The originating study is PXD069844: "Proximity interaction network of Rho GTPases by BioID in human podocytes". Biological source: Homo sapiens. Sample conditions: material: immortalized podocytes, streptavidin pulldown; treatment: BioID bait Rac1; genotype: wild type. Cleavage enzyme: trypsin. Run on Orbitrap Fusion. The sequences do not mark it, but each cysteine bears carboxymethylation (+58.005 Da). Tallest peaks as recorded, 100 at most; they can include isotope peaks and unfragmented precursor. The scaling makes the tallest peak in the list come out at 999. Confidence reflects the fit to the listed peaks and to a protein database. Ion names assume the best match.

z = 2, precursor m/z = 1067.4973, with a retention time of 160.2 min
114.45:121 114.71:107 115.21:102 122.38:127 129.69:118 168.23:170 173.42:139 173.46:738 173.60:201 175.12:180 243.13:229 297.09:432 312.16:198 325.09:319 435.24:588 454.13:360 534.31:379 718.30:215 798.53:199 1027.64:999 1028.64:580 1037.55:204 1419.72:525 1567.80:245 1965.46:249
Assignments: y1 at 175.12, int. EL at 243.13, a2 at 297.09, b2 at 325.09, y3 at 435.24, b3 at 454.13, y4 at 534.31, y9 at 1027.64, y9 M+1 at 1028.64, y13 at 1567.80
Best candidate: CYELCDTYPALLVVPYR [90%]
PTMs: only the fixed ones
Molecular formula: C97H144N20O30S2
Calculated mass: 2132.9799 Da
Precursor error: +0.1 ppm
Explained intensity: 56%
Bond coverage: 7 of 16
Protein: Myotubularin (MTM1, Q13496)
Location: 191-207
Measured neutral mass: 2132.980 Da
Order not shown by the fragments: C1-Y2, C5-Y8, P9-V13, P15-Y16